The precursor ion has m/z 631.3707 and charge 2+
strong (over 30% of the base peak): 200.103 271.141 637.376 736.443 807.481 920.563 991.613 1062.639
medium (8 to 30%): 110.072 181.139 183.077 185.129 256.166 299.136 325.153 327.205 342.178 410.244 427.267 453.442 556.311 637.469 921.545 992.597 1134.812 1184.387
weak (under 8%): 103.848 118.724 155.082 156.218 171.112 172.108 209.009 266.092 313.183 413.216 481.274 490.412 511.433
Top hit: AQAALAVNISAAR[Label:13C(6)], firm
PTMs: a heavy SILAC label on R13 | Formula: C47[13C]6H94N18O17 | Precursor error: +1.8 ppm | Backbone bonds with an ion: 8 of 12 | Organism: Homo sapiens | Measured neutral mass: 1260.727 Da | Stretches of unproven order: A1-Q2, N8-I9, S10-A12
Annotation: 181.139 -> y1; 410.244 -> y4; 637.376 -> y6; 736.443 -> y7; 807.481 -> y8; 920.563 -> y9; 1062.639 -> y11; 200.103 -> b2; 271.141 -> b3; 342.178 -> b4; 183.077 -> b2-17; 325.153 -> b4-17; 172.108 -> a2; 171.112 -> int AV; 185.129 -> int AL; 256.166 -> int AAL; 327.205 -> int VNI

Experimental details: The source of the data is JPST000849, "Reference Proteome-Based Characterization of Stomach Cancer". The biological material was derived from Homo sapiens. Experimental condition: strain: SNU-1; material: cells; health: stomach cancer; fraction: fraction 7. Proteolysis: trypsin. Fragment spectra were generated by HCD and measured on Q Exactive.